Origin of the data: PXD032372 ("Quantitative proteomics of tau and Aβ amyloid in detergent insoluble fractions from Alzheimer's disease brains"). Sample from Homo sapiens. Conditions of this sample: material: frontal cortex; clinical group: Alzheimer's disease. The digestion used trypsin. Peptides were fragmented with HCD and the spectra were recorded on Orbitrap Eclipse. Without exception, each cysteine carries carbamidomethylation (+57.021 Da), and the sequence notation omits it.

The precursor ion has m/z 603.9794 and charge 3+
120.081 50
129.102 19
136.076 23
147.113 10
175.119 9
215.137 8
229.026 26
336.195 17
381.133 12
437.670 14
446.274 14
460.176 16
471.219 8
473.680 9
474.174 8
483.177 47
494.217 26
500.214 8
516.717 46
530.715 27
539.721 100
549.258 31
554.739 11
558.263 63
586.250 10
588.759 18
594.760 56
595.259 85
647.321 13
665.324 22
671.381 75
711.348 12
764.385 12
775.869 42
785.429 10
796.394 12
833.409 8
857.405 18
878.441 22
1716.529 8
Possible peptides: {"LHGELDVNFNPQLASR": "90%"}
PTMs: none
Chemical formula: C79H124N24O25
Calculated mass: 1808.9169 Da
Mass error: -0.3 ppm
Share of listed intensity explained: 24%
Cleavages seen: 7 of 15
Labelled peaks: {"y1": 175.119, "y4": 446.274, "y6": 671.381, "y6++": 336.195, "y7": 785.429, "b6": 665.324, "b7": 764.385, "b8": 878.441, "b6-H2O": 647.321, "imm(F)": 120.081}